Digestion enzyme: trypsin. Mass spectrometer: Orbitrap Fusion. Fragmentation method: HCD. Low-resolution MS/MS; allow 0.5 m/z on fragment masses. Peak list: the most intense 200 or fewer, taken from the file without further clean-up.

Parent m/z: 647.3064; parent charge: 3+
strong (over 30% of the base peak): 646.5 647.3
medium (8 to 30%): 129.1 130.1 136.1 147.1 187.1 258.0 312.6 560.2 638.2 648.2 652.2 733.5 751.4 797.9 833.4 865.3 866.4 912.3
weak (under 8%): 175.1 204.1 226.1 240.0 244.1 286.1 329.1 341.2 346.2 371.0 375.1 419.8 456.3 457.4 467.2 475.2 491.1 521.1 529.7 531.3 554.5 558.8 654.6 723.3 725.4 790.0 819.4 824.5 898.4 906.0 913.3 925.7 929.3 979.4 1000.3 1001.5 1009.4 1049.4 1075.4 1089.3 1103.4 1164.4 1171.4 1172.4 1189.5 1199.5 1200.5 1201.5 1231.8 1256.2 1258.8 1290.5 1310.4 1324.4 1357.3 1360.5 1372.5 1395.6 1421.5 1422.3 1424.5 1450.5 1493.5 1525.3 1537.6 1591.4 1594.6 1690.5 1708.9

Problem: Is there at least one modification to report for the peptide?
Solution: Negative.

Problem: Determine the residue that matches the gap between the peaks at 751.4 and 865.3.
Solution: Observed difference: 113.9. Matching residue: asparagine (N). Residue mass: 114.0.

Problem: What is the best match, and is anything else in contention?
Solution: SRGFGFVNYGNHEEAQK [very strong, 99%]

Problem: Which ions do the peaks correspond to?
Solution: y_1-H2O (129.1), imm Y (136.1), y_1 (147.1), b_2-H2O (226.1), b_2 (244.1), y_2-NH3 (258.0), y_3-NH3 (329.1), y_3 (346.2), y_6++ (371.0), y_4 (475.2), b_6 (652.2), b_13++ (733.5), b_7 (751.4), b_14++ (797.9), b_15++ (833.4), b_8 (865.3), b_8 13C (866.4), y_8 (912.3), y_8 13C (913.3), y_9 (1075.4), y_10-H2O (1171.4), y_10-NH3 (1172.4), y_10 (1189.5), b_11 (1199.5), b_14 (1594.6)

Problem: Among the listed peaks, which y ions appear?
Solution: y1, y3, y4, y6, y8, y9 and y10.

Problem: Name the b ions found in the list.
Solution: b2, b6, b7, b8, b11, b13, b14 and b15.

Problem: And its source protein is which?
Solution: Embryonic polyadenylate-binding protein A (epabp-a, Q98SP8), residues 230 to 246; it is shared, with other genes numbering 4.